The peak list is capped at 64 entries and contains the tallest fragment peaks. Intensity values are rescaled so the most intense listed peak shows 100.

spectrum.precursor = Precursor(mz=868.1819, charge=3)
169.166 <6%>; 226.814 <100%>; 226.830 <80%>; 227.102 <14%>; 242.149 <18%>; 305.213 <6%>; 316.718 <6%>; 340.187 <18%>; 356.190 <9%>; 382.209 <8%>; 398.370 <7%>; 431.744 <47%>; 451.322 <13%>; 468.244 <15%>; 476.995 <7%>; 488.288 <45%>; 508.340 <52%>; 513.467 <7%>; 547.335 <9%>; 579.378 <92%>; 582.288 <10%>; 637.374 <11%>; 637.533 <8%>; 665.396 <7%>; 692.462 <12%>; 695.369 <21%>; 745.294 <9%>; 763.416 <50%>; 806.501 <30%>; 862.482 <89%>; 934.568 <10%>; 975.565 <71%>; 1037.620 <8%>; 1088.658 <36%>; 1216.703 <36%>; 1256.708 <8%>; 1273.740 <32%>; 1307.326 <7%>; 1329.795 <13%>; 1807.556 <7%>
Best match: [TMTpro]-EISEVLLQLPELQNIAGK[TMTpro]
ID confidence: confident
Modified residues: a TMTpro tag on the N-terminus and a TMTpro tag on K18; Elemental formula: C105[13C]14H202N24[15N]4O35; Explained intensity: 65%; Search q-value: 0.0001
Matched peaks: y3+ = 579.378, b5+ = 862.482, b6+ = 975.565, y2+ = 508.340, b4+ = 763.416, b8+ = 1216.703, b7+ = 1088.658, y9+ = 1273.740, y5+ = 806.501, PELQNI internal = 695.369, LQ internal = 242.149, LPE internal = 340.187, QLPE internal = 468.244, PE internal = 227.102, y1+ = 451.322, b9+ = 1329.795, y4+ = 692.462, y9++ = 637.374, PELQN internal = 582.288, y6+ = 934.568, b2+ = 547.335, LQN internal = 356.190, y9-NH3+ = 1256.708, whole tag = 305.213

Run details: The sample was digested using trypsin. MS used: Orbitrap Fusion Lumos.